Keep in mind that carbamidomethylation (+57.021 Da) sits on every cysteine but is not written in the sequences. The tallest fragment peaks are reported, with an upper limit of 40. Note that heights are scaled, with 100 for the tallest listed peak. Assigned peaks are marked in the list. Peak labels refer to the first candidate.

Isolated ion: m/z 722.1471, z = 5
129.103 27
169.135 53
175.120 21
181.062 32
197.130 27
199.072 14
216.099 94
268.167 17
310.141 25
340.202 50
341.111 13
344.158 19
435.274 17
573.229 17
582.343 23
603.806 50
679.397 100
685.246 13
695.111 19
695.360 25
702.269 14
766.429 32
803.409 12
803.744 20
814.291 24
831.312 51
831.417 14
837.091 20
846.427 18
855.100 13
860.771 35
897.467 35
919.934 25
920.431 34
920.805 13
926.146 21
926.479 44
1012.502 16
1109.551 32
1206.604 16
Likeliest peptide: unassigned
Measured neutral mass: 3605.699 Da

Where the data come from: Cleavage enzyme: trypsin. Fragmentation was carried out by HCD, with Orbitrap Exploris 480 as the instrument.